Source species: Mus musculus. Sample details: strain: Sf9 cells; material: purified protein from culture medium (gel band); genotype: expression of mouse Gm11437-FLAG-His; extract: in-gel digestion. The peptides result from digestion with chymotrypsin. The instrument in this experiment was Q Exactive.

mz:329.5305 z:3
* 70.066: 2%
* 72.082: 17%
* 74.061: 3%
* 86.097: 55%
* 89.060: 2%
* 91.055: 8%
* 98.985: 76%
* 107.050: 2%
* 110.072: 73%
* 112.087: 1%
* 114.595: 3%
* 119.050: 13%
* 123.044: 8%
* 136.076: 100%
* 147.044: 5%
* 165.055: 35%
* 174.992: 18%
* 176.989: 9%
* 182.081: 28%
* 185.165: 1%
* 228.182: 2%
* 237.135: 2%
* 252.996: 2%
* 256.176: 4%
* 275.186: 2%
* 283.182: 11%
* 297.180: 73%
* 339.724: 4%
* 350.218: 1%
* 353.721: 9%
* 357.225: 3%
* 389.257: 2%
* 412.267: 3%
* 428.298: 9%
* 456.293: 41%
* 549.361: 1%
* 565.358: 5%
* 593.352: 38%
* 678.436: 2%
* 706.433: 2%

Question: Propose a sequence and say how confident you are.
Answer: RVTVHLVY - 99%

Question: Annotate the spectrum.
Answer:
* 72.08 = immonium V
* 74.06 = immonium T
* 86.10 = immonium L/I
* 110.07 = immonium H
* 112.09 = immonium R-NH3
* 136.08 = immonium Y
* 182.08 = y1
* 228.18 = a2
* 237.14 = VH internal
* 256.18 = b2
* 297.18 = b5++
* 350.22 = VHL internal
* 353.72 = b6++
* 357.23 = b3
* 428.30 = a4
* 456.29 = b4
* 565.36 = a5
* 593.35 = b5
* 706.43 = b6